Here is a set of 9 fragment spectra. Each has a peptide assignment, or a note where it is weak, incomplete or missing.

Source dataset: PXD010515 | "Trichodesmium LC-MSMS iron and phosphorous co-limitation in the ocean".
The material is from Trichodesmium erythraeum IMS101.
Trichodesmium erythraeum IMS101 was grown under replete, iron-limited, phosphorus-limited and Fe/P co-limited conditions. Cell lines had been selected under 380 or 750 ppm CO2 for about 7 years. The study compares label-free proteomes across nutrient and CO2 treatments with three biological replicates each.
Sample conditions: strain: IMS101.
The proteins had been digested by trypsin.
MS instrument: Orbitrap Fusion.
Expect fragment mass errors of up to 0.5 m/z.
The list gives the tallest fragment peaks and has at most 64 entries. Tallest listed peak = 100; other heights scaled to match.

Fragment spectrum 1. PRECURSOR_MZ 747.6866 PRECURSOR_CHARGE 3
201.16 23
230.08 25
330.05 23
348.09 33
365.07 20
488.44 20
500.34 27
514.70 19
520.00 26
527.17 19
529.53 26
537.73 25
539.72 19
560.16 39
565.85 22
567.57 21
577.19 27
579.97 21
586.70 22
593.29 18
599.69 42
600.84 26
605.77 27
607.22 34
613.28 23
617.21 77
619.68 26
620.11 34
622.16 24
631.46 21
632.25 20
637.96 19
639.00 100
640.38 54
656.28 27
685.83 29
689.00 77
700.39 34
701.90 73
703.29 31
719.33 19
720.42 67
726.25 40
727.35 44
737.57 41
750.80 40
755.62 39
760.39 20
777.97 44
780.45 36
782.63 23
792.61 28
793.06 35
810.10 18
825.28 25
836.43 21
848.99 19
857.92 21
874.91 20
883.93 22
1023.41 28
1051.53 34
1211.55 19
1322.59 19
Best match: MDTQPSNQGASTPHTAEEVLK - 0.90
PTMs: none
Elemental formula: C92H149N27O36S
Calculated mass: 2240.0379 Da
Matched intensity: 12%
Interpreted peaks: 330.05 b3-H2O, 348.09 b3, 488.44 y4, 617.21 y5, 883.93 y17++, 1023.41 y9, 1211.55 y11, 1322.59 y13-NH3

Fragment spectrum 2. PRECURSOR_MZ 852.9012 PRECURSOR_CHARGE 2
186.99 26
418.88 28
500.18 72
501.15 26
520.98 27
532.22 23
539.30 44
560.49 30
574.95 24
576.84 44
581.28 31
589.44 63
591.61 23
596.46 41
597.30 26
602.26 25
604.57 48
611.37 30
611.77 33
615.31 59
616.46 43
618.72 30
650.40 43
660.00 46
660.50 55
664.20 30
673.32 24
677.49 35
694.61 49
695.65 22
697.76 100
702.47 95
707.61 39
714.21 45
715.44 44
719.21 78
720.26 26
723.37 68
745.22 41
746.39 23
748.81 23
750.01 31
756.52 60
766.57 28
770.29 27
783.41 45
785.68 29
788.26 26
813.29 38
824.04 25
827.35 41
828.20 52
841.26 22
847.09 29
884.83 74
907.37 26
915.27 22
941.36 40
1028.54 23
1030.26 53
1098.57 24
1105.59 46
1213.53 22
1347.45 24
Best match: QASADQNYLVDNPNR - 0.90
PTMs: none
Elemental formula: C70H109N23O27
Calculated mass: 1703.7863 Da
Matched intensity: 11%
Interpreted peaks: 500.18 y4, 501.15 y4 13C, 615.31 y5, 714.21 y6, 827.35 y7, 1347.45 y11

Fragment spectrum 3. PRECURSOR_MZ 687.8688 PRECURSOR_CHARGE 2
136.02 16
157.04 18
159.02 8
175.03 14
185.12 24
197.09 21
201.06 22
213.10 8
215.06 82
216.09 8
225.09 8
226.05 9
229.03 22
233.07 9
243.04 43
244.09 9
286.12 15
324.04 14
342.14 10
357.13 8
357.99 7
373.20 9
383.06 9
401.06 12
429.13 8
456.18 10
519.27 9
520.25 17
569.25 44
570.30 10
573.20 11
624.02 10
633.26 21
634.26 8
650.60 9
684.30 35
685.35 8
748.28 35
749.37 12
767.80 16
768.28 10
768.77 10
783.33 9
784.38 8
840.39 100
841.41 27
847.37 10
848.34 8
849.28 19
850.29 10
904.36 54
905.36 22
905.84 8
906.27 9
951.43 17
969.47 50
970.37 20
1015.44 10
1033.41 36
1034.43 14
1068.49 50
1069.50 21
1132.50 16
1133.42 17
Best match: EIVEGVDIM[Oxidation]VVR - 0.99
PTMs: oxidation on M9
Elemental formula: C59H103N15O20S
Calculated mass: 1373.7225 Da
Matched intensity: 37%
Interpreted peaks: 157.04 y1-H2O, 175.03 y1, 215.06 a2, 225.09 b2-H2O, 243.04 b2, 324.04 b3-H2O, 342.14 b3, 373.20 y3, 520.25 y4, 633.26 y5, 634.26 y5 13C, 748.28 y6, 749.37 y6 13C, 847.37 y7, 904.36 y8, 905.36 y8 13C, 1015.44 y9-H2O, 1033.41 y9, 1034.43 y9 13C, 1132.50 y10

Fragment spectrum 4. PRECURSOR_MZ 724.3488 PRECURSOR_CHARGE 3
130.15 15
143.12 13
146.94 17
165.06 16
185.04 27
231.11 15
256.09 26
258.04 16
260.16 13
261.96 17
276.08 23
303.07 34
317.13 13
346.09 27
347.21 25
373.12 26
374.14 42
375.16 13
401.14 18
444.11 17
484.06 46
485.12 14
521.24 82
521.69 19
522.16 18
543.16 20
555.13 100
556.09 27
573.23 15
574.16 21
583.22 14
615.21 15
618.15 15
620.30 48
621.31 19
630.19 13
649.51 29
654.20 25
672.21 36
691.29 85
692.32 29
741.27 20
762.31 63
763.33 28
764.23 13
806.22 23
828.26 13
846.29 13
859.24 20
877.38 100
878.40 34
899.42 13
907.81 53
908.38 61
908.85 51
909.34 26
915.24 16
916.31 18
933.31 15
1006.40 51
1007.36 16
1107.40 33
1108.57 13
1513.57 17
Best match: EPFQAVSSSMTEDAAVFGGLK - 0.99
PTMs: none
Elemental formula: C95H147N23O33S
Calculated mass: 2170.0252 Da
Matched intensity: 61%
Interpreted peaks: 146.94 y1, 260.16 y2, 317.13 y3, 346.09 a3 or y7++, 374.14 y4, 375.16 y4 13C, 484.06 b4-H2O, 521.24 y5, 555.13 b5-H2O, 556.09 b5-H2O 13C, 573.23 b5, 574.16 b11-H2O++, 583.22 b11++, 620.30 y6, 621.31 y6 13C, 654.20 b6-H2O or y13-H2O++, 672.21 b6, 691.29 y7, 692.32 y7 13C, 762.31 y8, 763.33 y8 13C, 828.26 b8-H2O, 846.29 b8, 877.38 y9, 878.40 y9 13C, 899.42 b17++ or y18++, 915.24 b9-H2O, 916.31 b9-NH3, 933.31 b9, 1006.40 y10, 1007.36 y10 13C, 1107.40 y11, 1108.57 y11 13C

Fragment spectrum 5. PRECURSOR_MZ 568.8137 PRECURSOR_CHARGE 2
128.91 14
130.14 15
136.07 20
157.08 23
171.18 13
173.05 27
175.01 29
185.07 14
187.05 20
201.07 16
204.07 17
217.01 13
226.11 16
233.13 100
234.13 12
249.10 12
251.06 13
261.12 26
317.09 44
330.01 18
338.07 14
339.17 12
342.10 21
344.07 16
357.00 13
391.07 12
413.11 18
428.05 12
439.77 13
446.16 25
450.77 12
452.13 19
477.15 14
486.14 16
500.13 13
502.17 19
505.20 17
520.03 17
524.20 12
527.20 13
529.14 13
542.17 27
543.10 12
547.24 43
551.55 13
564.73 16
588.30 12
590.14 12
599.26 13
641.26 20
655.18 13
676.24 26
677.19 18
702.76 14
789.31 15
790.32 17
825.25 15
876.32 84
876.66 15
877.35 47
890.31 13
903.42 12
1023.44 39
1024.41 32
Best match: IFSLETELGK - 0.99
PTMs: none
Elemental formula: C52H85N11O17
Calculated mass: 1135.6125 Da
Matched intensity: 38%
Interpreted peaks: 187.05 y2-NH3, 204.07 y2, 233.13 a2, 261.12 b2, 317.09 y3, 330.01 b3-H2O, 446.16 y4, 547.24 y5, 590.14 b5, 676.24 y6, 789.31 y7, 876.32 y8, 1023.44 y9, 1024.41 y9 13C

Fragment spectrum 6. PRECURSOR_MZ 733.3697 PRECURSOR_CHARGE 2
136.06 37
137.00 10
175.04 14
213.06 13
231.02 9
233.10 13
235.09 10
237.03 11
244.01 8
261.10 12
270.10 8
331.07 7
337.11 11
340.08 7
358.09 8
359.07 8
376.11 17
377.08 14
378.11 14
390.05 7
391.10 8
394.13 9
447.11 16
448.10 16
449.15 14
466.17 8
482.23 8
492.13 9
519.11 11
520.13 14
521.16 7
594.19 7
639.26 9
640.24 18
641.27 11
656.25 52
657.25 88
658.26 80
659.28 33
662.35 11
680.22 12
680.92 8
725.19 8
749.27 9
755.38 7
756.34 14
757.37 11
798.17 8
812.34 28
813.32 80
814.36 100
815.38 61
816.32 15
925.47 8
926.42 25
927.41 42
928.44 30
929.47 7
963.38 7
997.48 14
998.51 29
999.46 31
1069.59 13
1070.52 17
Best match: FIELHTGSYAEAK - 0.60 or FIPAQLDDSM[Oxidation]RR at M+1 - 0.05
More than one sequence is compatible with the scan.
Interpreted peaks (top candidate): 136.06 Imm-Y, 233.10 a2, 261.10 b2, 390.05 b3, 482.23 y9++, 594.19 y11-H2O++, 640.24 b5, 798.17 b7, 963.38 y9

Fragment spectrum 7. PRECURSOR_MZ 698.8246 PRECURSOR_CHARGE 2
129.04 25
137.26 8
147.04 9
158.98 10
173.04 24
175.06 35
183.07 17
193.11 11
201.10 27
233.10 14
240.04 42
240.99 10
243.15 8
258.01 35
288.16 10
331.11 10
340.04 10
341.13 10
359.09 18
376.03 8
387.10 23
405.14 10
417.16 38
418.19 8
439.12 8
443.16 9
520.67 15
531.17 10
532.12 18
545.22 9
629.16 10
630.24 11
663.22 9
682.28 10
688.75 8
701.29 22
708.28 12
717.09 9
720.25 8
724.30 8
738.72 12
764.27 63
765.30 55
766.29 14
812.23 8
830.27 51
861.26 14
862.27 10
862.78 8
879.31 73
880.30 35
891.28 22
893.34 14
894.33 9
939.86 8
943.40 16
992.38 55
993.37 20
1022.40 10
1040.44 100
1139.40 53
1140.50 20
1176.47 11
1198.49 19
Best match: EQFLDTMDLER - 0.99
PTMs: none
Elemental formula: C59H93N15O22S
Calculated mass: 1395.6340 Da
Matched intensity: 43%
Interpreted peaks: 175.06 y1, 240.04 b2-H2O, 258.01 b2, 387.10 b3-H2O, 405.14 b3, 417.16 y3, 418.19 y3 13C, 532.12 y4, 663.22 y5, 764.27 y6, 861.26 y7-H2O, 879.31 y7, 880.30 y7 13C, 992.38 y8, 993.37 y8 13C, 1139.40 y9, 1140.50 y9 13C

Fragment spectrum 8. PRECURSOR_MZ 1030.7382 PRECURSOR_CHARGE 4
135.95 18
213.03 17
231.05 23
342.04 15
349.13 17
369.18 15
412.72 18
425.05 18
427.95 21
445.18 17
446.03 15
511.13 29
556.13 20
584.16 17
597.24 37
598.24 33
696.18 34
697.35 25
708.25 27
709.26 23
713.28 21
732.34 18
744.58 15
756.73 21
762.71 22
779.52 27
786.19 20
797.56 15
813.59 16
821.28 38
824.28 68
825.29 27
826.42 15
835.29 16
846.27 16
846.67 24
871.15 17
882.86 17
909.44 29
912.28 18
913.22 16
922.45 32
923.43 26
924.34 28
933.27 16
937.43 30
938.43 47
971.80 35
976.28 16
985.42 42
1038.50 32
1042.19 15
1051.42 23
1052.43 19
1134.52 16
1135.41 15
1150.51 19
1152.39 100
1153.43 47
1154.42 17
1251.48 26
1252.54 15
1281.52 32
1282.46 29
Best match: RPDIDVQLTENIDSENVNSQTEENQVTETLETETTK - 0.90
PTMs: none
Elemental formula: C168H275N47O73
Calculated mass: 4118.9251 Da
Matched intensity: 48%
Interpreted peaks: 231.05 y2-NH3, 349.13 y3, 369.18 b3, 412.72 b7++, 584.16 b10++, 597.24 b5, 696.18 b6, 708.25 y6, 821.28 y7, 824.28 b7, 825.29 b7 13C, 909.44 a8, 922.45 y8, 937.43 b8, 1038.50 b9, 1051.42 y9, 1052.43 y9 13C, 1134.52 b20++ or y10-H2O, 1150.51 b10-NH3, 1152.39 y10, 1153.43 y10 13C, 1251.48 y11, 1252.54 y11 13C, 1281.52 b11, 1282.46 b11 13C

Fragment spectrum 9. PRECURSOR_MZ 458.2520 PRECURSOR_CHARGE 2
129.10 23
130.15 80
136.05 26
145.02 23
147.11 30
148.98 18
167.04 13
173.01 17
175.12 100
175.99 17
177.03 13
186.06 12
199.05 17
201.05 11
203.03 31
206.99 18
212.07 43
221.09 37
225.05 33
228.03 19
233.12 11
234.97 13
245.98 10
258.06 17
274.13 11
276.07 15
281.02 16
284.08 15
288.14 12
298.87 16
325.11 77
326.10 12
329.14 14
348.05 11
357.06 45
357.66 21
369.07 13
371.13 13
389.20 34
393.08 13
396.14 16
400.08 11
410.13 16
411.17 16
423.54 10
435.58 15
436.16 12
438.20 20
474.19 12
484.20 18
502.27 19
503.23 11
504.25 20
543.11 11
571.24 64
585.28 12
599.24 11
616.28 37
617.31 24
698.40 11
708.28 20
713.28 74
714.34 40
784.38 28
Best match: MAPNLLEK - 0.99
PTMs: none
Elemental formula: C40H70N10O12S
Calculated mass: 914.4895 Da
Matched intensity: 33%
Interpreted peaks: 147.11 y1, 175.12 a2, 203.03 b2, 258.06 y2-H2O, 276.07 y2, 357.06 y6++, 389.20 y3, 396.14 b4-H2O, 502.27 y4, 599.24 y5-NH3, 616.28 y5, 713.28 y6, 714.34 y6 13C, 784.38 y7